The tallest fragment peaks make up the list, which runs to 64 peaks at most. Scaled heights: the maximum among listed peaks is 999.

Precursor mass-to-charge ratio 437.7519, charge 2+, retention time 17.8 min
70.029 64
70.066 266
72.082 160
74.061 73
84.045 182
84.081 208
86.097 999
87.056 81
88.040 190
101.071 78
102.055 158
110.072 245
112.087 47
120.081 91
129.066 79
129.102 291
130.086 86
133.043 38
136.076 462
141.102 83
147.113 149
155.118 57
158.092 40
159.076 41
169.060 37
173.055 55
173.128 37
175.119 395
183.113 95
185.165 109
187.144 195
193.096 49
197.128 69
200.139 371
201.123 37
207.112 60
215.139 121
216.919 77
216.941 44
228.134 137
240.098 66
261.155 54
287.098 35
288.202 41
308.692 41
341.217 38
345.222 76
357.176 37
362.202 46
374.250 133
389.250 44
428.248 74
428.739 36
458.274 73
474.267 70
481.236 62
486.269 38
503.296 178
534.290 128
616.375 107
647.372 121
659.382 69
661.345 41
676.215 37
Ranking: {"NLITATNK": "99%"}
Mods: none
Molecular formula: C37H67N11O13
Precursor error: -3.1 ppm
Share of listed intensity explained: 36%
Backbone bonds with an ion: 5 of 7
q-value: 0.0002
Source protein: Intraflagellar transport protein component IFT74/72 / Chromosome segregation protein SMC (QR46_2403, A0A132NU41)
Residues: 73-80
Taxon: Giardia duodenalis
Neutral mass: 873.489 Da
Peak identities: 147.113 -> y1, 261.155 -> y2, 362.202 -> y3, 534.290 -> y5, 647.372 -> y6, 228.134 -> b2, 341.217 -> b3, 129.102 -> y1-H2O, 130.086 -> y1-NH3, 87.056 -> a1, 200.139 -> a2, 74.061 -> Imm-T, 84.081 -> Imm-K-NH3, 86.097 -> Imm-L/I

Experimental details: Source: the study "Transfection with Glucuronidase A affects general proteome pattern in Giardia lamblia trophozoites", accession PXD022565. Source species: Giardia duodenalis assemblage B. The sample was digested using trypsin. The fragmentation method was HCD, and the measurements were made on Q Exactive HF.